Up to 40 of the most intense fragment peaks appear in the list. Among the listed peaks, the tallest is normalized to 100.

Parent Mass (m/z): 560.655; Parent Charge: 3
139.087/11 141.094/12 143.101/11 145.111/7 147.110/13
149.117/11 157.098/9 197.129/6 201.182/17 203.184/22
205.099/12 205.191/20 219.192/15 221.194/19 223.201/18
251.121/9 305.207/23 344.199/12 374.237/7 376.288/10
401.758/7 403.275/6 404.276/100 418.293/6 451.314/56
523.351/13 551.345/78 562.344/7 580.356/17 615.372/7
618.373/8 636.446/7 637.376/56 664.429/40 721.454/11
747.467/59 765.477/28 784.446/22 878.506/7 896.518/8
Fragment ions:
m/z 451.31: y1 +K(itraq8)
m/z 580.36: y2 +E
m/z 637.38: y3 +G
m/z 784.45: y4 +F
m/z 404.28: b1 +(itraq8)-V
m/z 551.35: b2 +F
m/z 664.43: b3 +L
m/z 765.48: b4 +T
m/z 896.52: b5 +M
m/z 562.34: y2-18
m/z 747.47: b4-18
m/z 878.51: b5-18
m/z 376.29: a1
m/z 523.35: a2
Peptide: (itraq8)-VFLTMFGEK(itraq8)
Conf.: 0.99
PTMs: an iTRAQ 8-plex tag on the N-terminus and an iTRAQ 8-plex tag on K9
Calculated monoisotopic mass: 1678.9578 Da
Intensity explained: 62%
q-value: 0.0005
Peptide ends: one end was not made by the enzyme
Order not fixed by the main ion series: none

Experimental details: The sample was prepared from Sus scrofa domesticus. Weaned piglets were fed a control diet (1.31% lysine), a lysine-deficient diet (0.83%), or a lysine-deficient diet followed by rescue with the control level, to test whether satellite cells and the mTORC1 pathway mediate lysine-driven muscle growth. Longissimus dorsi muscle from day 28 was analysed by 8-plex iTRAQ proteomics, with the three diet groups multiplexed in each run. Recorded for this sample: run type: fraction series; strain: Duroc x Landrace x Large White crossbred; material: longissimus dorsi skeletal muscle; multiplexed diets: control (1.31% lysine), lysine deficiency (0.83% lysine), lysine rescue, pooled reference; fraction: 10. The peptides come from proteins digested with trypsin. Fragment spectra were generated by HCD and measured on Orbitrap Fusion.